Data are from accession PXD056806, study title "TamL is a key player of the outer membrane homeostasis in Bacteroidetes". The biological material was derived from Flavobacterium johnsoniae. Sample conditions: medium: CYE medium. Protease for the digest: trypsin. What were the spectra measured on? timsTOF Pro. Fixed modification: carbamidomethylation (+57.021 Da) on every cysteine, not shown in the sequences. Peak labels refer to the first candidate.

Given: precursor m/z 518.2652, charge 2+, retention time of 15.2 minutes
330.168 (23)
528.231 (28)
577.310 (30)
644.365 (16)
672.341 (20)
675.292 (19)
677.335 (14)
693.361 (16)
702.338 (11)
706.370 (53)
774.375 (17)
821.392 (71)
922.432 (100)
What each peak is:
330.168  b3
706.370  y6
821.392  y7
922.432  y8
Top candidate: ITDTSIEEK (confidence 0.90)
PTMs: none | Molecular formula: C43H74N10O19 | Theoretical neutral mass: 1034.5132 Da | Share of listed intensity explained: 59% | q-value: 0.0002 | Protein match: DUF4393 domain-containing protein (Fjoh_4287, A5FBW8) | Residues: 7-15 | Taxon: Flavobacterium johnsoniae | Order not fixed by the main ion series: T4-K9